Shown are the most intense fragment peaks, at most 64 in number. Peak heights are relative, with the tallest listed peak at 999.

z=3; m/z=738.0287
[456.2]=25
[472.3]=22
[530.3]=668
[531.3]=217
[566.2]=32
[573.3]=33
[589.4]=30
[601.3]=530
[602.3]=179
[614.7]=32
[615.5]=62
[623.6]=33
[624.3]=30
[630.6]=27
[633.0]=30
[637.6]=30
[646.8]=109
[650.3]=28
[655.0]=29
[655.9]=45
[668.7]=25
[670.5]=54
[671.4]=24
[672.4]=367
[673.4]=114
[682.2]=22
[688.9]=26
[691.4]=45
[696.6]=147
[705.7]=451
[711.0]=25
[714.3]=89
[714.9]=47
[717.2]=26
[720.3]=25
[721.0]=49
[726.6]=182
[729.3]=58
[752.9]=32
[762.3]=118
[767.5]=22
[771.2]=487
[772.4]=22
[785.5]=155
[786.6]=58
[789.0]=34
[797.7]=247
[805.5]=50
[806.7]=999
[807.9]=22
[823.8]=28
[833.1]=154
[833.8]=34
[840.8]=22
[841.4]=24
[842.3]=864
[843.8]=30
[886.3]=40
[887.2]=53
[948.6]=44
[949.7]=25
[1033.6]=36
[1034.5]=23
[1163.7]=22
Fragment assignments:
530.3 → y5
601.3 → y6 +A
672.4 → y7 +A
785.5 → y8 +L
948.6 → y9 +Y
886.3 → b5
1033.6 → b6 +F
714.3 → b10++
771.2 → b11++ +L
806.7 → b12++ +A
842.3 → b13++ +A
705.7 → b10-H2O++
797.7 → b12-H2O++
602.3 → y6 isotope
673.4 → y7 isotope
786.6 → y8 isotope
949.7 → y9 isotope
1034.5 → b6 isotope
Proposed sequence: [+229.1629]-DFGW[+3.9949]FFGSSYLAAPNGSR [35%]

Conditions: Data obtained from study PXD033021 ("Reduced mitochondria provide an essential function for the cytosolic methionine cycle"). The sample is from Paratrimastix pyriformis. Experimental condition: material: cells; tmt channels: differential centrifugation subcellular fractions (LOPIT). The protease here was trypsin. Precursors were fragmented using CID; instrument: Orbitrap Fusion. MS2 resolution: low (0.5 m/z tolerance).